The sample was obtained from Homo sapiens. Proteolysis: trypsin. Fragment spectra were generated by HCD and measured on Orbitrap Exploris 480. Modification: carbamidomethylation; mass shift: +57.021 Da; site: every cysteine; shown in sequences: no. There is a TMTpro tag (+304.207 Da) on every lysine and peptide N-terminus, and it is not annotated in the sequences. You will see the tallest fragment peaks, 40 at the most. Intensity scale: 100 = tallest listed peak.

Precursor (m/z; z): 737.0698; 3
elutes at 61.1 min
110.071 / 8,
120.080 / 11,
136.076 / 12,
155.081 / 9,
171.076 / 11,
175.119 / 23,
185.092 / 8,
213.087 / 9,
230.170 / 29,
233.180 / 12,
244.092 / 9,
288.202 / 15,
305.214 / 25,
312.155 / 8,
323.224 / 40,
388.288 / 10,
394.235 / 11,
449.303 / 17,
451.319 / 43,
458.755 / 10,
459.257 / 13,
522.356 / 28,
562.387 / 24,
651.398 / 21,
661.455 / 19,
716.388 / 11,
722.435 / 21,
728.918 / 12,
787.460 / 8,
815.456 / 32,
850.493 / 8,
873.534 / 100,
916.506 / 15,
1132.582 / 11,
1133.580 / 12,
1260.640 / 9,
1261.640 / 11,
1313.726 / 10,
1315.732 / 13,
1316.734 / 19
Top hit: Q[Ammonia-loss]VGSGVTTDQVQAEAK 0.70; or another sequence or form 0.30
Fragment ions:
ion	m/z
y1	451.319
y2	522.356
y3	651.398
y4	722.435
y5	850.493
b5	716.388
b6	815.456
b7	916.506
b9	1132.582
b10	1260.640
a6	787.460
cleaved tag	305.214
b9+i	1133.580
b10+i	1261.640